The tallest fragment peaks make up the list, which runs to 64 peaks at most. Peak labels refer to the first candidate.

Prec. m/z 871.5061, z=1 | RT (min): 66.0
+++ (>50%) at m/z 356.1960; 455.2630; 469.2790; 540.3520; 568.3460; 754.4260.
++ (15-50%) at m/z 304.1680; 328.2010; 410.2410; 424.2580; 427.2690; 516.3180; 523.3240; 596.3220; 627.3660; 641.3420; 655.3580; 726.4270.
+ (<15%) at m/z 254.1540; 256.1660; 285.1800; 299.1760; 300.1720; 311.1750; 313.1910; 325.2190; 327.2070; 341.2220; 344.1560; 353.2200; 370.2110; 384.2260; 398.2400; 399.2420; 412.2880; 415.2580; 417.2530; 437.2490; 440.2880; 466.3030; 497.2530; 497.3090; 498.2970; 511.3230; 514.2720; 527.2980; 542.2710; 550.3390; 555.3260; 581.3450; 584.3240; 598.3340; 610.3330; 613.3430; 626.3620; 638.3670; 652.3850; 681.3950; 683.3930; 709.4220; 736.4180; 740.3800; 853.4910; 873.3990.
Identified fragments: 256.1660 [internal GVV]; 299.1760 [internal AAGV]; 304.1680 [y2]; 327.2070 [internal AGVV]; 328.2010 [a5]; 356.1960 [b5]; 399.2420 [y3-H2O]; 417.2530 [y3]; 427.2690 [a6]; 437.2490 [b6-H2O]; 455.2630 [b6]; 516.3180 [y4]; 540.3520 [a7]; 550.3390 [b7-H2O]; 568.3460 [b7]; 726.4270 [a8]; 736.4180 [b8-H2O]; 754.4260 [b8]; 853.4910 [precursor-H2O]
Assignment: GAAGVVLWV
Reliability: likely
Close rivals: GNLAVLWV (long shot)
More than one peptide fits the precursor and some of the fragments.
Observed mass: 870.499 Da

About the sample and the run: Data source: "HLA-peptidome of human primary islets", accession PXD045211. Origin (species): Homo sapiens. Islets lysed by bead beating in IGEPAL buffer; HLA-I complexes immunoprecipitated with W6/32 beads, peptides acid-eluted, 5 kDa filtered, C18 cleaned; nanoElute Aurora C18 60 min gradient on timsTOF SCP, DDA-PASEF. Sample conditions: material: pancreatic islets; clinical group: non-diabetic donor; treatment: none (untreated); extract: HLA class I-bound peptides (W6/32 immunoprecipitation). Measurement was carried out with no protease digestion. What were the spectra measured on? timsTOF SCP.